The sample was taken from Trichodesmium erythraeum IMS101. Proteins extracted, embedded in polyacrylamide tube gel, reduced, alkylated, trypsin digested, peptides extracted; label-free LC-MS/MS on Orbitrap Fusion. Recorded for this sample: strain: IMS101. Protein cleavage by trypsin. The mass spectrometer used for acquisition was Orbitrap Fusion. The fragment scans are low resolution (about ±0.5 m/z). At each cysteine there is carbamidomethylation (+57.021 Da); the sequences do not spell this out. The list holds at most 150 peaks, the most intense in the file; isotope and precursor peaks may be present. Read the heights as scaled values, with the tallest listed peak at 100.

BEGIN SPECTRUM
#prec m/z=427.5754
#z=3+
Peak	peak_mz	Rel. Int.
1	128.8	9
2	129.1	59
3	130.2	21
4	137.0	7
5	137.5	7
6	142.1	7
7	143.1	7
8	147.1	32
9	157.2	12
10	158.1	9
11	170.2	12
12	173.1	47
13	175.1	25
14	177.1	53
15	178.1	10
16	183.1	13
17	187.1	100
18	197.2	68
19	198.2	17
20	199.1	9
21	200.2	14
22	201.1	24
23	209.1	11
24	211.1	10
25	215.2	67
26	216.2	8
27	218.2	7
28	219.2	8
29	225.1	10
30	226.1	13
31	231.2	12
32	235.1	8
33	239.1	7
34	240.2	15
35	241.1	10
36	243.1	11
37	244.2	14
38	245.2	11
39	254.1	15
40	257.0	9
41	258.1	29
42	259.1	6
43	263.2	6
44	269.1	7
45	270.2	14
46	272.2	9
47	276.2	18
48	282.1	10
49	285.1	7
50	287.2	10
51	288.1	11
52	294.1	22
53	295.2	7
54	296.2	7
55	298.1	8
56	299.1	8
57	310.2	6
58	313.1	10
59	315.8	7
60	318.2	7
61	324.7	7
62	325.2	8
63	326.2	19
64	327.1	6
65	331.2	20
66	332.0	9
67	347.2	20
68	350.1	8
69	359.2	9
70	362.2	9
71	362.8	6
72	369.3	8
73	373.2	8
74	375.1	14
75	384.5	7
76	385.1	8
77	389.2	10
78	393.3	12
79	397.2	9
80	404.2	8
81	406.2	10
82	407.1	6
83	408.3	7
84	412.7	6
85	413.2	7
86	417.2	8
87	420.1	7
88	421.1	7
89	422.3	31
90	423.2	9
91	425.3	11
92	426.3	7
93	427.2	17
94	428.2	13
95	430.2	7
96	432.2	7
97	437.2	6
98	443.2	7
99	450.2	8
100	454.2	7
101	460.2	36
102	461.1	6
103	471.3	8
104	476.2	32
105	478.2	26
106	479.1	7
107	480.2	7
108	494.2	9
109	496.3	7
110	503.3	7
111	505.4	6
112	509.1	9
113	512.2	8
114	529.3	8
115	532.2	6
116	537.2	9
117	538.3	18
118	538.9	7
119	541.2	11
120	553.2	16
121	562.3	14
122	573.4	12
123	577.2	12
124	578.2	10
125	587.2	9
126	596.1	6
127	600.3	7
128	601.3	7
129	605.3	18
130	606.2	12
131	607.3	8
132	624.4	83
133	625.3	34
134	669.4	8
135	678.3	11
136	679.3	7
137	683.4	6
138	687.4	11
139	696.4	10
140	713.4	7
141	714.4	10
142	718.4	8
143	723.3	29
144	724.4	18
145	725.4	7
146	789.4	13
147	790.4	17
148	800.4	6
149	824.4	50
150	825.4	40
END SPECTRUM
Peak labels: 147.1 [y1 +K], 294.1 [y2 +F], 422.3 [y3 +K], 537.2 [y4 +D], 624.4 [y5 +S], 723.3 [y6 +V], 362.2 [y6(2+)], 824.4 [y7 +T], 412.7 [y7(2+)], 243.1 [b2 +EI], 129.1 [y1-H2O], 276.2 [y2-H2O], 225.1 [b2-H2O], 326.2 [b3-H2O], 215.2 [a2], 423.2 [y3 13C], 625.3 [y5 13C]
Proposed sequence: EITLTVSDKFK 99%
Theoretical neutral mass: 1279.7024 Da
Share of listed intensity explained: 23%
Bond coverage: 8 of 10
Protein's organism: Trichodesmium erythraeum
Precursor neutral mass: 1279.704 Da
Order not fixed by the main ion series: E1-I2, T3-L4